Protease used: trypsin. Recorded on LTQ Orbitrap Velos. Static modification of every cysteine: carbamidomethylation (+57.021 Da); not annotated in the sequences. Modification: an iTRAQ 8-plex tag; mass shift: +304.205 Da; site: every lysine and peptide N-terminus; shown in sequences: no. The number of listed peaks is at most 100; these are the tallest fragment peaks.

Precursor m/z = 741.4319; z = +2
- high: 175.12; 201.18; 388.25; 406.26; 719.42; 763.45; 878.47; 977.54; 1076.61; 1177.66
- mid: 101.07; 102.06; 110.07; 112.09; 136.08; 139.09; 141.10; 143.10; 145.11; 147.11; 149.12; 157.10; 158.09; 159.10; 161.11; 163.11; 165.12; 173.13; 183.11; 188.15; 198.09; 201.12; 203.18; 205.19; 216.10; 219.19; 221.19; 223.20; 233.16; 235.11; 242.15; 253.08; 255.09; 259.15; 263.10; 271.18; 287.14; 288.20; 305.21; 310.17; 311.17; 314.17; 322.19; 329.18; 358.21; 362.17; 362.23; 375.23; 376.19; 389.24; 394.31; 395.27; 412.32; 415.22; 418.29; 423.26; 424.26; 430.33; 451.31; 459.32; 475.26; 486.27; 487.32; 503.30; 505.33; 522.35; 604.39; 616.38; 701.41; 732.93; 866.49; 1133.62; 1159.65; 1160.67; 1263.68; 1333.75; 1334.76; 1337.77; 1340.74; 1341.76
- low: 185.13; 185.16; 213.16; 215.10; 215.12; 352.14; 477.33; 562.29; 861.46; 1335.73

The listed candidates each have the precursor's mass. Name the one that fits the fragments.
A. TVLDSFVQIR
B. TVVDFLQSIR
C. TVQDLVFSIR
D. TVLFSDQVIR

Candidate B: TVVDFLQSIR. Match counts for b and y ions: 6 for A, 14 for B, 7 for C and 6 for D.

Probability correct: 0.99
Fragment annotation: y1 +R (175.12) | y2 +I (288.20) | y3 +S (375.23) | y4 +Q (503.30) | y5 +L (616.38) | y6 +F (763.45) | y7 +D (878.47) | y8 +V (977.54) | y9 +V (1076.61) | b1 +T (406.26) | b2 +V (505.33) | b3 +V (604.39) | b4 +D (719.42) | b5 +F (866.49) | y1-17 (158.09) | y2-17 (271.18) | y3-17 (358.21) | y4-17 (486.27) | y7-17 (861.46) | b2-18 (487.32) | b4-18 (701.41) | a2 (477.33) | precursor-17^2+ (732.93) | internal SI-28 (173.13) | internal SI-18 (183.11) | internal QS-18 (198.09) | internal SI (201.12) | internal VD (215.10) | internal QS (216.10) | internal DF-28 (235.11) | internal LQ (242.15) | internal DF (263.10) | internal VVD (314.17) | internal LQS (329.18) | internal VDF (362.17) | internal DFL (376.19) | internal VDFL (475.26) | Imm-Q (101.07) | Imm-R-17 (112.09) | tag ion (305.21)